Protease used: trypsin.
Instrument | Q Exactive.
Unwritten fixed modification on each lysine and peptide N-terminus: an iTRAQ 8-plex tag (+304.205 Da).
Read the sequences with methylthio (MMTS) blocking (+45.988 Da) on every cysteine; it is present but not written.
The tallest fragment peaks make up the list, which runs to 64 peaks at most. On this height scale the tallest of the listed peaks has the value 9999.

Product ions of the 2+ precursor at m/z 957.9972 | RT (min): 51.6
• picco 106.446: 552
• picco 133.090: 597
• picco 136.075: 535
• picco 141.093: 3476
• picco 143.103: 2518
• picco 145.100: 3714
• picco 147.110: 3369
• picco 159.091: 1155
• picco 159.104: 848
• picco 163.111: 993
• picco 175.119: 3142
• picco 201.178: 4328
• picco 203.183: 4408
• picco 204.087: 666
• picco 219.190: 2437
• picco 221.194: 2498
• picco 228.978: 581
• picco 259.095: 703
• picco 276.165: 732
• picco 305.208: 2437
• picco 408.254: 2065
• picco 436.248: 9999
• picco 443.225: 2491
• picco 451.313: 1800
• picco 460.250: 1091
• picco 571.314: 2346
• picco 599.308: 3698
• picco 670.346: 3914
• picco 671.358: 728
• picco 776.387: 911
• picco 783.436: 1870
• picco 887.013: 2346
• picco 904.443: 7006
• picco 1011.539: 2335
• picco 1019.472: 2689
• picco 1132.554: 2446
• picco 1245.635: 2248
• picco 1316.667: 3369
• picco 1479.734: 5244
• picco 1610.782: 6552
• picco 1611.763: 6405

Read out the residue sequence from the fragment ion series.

The precursor at m/z 957.9972 with charge 2+ has a neutral mass of 1913.980 Da.

With water plus a proton (19.018) as the starting point, the y ladder from the C-terminus reads:
y1 175.119: +156.101 = R
y2 276.165: +101.046 = T
y4 460.250: +184.085 = a gap (could be P + S, in either order)
y? 776.387: +316.137 = a stretch of undetermined residues
y? 904.443: +128.056 = Q
y? 1019.472: +115.029 = perhaps D
y? 1132.554: +113.082 = L/I
y? 1245.635: +113.081 = L/I
y? 1316.667: +71.032 = A
y? 1479.734: +163.067 = Y
Subtracting the last y ion from MH+: 435.25 = M with the terminal +304.21

From a start of one proton (1.007), the b ions read from the N-terminal end:
b1 436.248: +435.241 = M with the terminal +304.21
b2 599.308: +163.060 = Y
b3 670.346: +71.038 = A
b4 783.436: +113.090 = L/I
b6 1011.539: +228.103 = a gap (could be D + L/I, or E + V, or M + P, or N + N, in either order)

These steps get as far as MYALL[gap 115.029]Q[gap 316.137][gap 184.085]TR, leaving the gaps open. L is written for L/I.

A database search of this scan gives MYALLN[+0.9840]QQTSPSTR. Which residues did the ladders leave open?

115.029 Da is N[+0.9840], whose residues add up to 115.027.
316.137 Da is QTS, whose residues add up to 316.138.
184.085 Da is PS, whose residues add up to 184.085.
Its calculated mass is 1913.982 Da, and the precursor gives 1913.980.

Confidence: 99%
Ions assigned:
175.119 → y1+
276.165 → y2+
460.250 → y4+
776.387 → y7+
904.443 → y8+
1019.472 → y9+
1132.554 → y10+
1245.635 → y11+
1316.667 → y12+
1479.734 → y13+
436.248 → b1+
599.308 → b2+
670.346 → b3+
783.436 → b4+
1011.539 → b6+
443.225 → y4-NH3+
408.254 → a1+
571.314 → a2+
136.075 → imm Y
305.208 → whole tag